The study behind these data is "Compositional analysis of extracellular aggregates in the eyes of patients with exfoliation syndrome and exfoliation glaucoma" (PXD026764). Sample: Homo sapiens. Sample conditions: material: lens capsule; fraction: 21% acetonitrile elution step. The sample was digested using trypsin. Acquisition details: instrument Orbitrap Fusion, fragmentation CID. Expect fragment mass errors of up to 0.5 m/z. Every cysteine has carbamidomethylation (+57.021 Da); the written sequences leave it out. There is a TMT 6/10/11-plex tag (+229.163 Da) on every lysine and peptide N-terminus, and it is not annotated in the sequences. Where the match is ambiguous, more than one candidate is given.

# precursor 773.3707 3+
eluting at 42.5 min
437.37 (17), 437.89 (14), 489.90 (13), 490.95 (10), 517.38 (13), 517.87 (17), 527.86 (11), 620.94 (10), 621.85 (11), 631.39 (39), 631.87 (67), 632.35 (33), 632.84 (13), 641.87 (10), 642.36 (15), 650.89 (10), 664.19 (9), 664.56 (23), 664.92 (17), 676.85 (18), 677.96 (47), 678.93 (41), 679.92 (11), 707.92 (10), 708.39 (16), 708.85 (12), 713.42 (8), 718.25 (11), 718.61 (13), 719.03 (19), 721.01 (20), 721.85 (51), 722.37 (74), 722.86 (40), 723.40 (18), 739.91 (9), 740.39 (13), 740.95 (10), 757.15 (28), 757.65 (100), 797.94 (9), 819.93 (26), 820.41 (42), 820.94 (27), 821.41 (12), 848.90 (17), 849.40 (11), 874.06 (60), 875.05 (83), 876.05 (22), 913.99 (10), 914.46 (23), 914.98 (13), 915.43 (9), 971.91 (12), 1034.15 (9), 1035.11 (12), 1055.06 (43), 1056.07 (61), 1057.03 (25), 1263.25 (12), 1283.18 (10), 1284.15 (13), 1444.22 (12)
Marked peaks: 437.89 [y6²⁺], 527.86 [b7²⁺], 621.85 [y3], 631.87 [y9²⁺], 642.36 [b9²⁺], 722.37 [b10²⁺], 797.94 [b5], 820.41 [b12²⁺], 848.90 [b13²⁺], 875.05 [y6], 876.05 [y6 M+1], 914.46 [b14²⁺], 971.91 [b15²⁺], 1035.11 [y7], 1055.06 [b7], 1263.25 [y9], 1283.18 [b9]
Proposed sequence: HSQTDQEPMCPVGMN(deam)K (0.65); else HSQTDQ(deam)EPMCPVGMNK (0.15); else HSQ(deam)TDQEPMCPVGMNK (0.05)
The doubt is over which residue is modified.
Protein: Collagen alpha-2(IV) chain (COL4A2, P08572)